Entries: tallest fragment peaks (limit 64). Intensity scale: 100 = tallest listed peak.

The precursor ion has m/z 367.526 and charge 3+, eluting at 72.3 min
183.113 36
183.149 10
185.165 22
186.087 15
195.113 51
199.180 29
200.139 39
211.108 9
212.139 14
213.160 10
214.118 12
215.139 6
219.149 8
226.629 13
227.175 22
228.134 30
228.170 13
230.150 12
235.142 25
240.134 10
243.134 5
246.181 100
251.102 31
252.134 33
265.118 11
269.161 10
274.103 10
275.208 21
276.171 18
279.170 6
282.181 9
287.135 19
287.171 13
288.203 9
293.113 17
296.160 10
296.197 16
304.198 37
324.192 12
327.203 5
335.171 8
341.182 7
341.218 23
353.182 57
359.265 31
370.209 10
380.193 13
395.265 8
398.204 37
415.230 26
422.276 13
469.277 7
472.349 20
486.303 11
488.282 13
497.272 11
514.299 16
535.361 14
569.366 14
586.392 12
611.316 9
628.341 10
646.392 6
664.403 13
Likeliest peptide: TGDYELFKK, 90%
PTMs: none
Theoretical neutral mass: 1099.5550 Da
Share of listed intensity explained: 8%
Bonds covered: 5 of 8
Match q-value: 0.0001
Protein match: Glutamate synthase [NADPH] large chain (gltB, Q8KFC6)
Position in protein: 837-845
Taxon: Chlorobaculum tepidum
Order not fixed by the main ion series: T1-D3
Marked peaks: y2 275.21, y3 422.28, y4 535.36, y5 664.40, b3 274.10, y5-H2O 646.39, y5-NH3^2+ 324.19

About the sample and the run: This sample is of Chlorobaculum tepidum TLS origin. Peptides were generated by digestion with trypsin. Precursor fragmentation: HCD.